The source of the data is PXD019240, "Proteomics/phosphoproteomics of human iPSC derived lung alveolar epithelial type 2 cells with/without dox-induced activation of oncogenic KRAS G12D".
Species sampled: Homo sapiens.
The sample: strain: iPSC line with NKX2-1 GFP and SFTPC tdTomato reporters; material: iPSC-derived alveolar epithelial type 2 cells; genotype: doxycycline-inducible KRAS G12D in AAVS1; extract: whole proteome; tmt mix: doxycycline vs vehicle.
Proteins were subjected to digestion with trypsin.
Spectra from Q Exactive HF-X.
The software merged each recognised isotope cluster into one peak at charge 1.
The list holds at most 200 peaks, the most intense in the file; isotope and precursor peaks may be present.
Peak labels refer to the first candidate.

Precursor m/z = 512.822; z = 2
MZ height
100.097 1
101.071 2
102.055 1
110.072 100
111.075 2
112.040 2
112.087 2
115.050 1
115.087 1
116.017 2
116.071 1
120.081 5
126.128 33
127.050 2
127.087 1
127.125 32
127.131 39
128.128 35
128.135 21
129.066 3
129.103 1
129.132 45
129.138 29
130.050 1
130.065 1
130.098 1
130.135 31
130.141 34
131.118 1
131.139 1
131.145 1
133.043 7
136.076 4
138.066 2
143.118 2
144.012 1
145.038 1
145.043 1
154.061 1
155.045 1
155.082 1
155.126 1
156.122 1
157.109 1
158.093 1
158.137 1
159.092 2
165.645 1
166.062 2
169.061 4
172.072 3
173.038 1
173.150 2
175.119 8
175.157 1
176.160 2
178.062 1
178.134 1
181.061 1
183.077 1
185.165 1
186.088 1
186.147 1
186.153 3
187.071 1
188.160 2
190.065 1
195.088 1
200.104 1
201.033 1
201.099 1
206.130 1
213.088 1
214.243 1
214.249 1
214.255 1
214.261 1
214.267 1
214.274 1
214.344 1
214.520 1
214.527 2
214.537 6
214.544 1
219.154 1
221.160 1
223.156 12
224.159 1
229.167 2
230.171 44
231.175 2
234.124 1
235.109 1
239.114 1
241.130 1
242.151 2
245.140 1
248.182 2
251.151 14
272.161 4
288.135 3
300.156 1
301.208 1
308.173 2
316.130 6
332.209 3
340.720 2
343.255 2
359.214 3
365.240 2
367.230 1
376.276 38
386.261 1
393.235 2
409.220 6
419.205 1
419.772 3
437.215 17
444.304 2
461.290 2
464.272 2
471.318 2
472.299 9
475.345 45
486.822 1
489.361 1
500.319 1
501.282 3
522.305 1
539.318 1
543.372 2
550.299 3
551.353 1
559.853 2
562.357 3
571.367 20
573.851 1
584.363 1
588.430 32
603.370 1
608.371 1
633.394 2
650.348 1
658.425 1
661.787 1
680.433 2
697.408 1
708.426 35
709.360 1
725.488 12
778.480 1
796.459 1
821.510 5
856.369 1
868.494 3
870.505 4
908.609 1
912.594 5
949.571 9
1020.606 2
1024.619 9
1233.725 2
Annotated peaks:
| m/z | ion |
|---|---|
| 376.276 | y1 |
| 475.345 | y2 |
| 588.430 | y3 |
| 725.488 | y4 |
| 187.071 | b2 |
| 300.156 | b3 |
| 437.215 | b4 |
| 550.299 | b5 |
| 169.061 | b2-H2O |
| 419.205 | b4-H2O |
| 102.055 | a1 |
| 272.161 | a3 |
| 409.220 | a4 |
| 522.305 | a5 |
| 223.156 | int(LH-CO) |
| 251.151 | int(LH) |
| 308.173 | int(GLH) |
| 110.072 | Imm-H |
| 230.171 | tag ion |
| 126.128 | reporter ion |
| 127.125 | reporter ion |
| 127.131 | reporter ion |
| 128.128 | reporter ion |
| 128.135 | reporter ion |
| 129.132 | reporter ion |
| 129.138 | reporter ion |
| 130.135 | reporter ion |
| 130.141 | reporter ion |
| 131.139 | reporter ion |
| 131.145 | reporter ion |
| 111.075 | Imm-H isotope |
| 224.159 | int(LH-CO) isotope |
| 231.175 | tag ion isotope |
First choice: [Acetyl]-SGLHLVK[TMT6plex], probability 90%
Mods: acetylation on the N-terminus and a TMT 6/10/11-plex tag on K7
Theoretical neutral mass: 1023.6280 Da
Share of listed intensity explained: 70%
Bond coverage: 5 of 6
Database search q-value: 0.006
Observed mass: 1023.629 Da
Order not fixed by the main ion series: S1-G2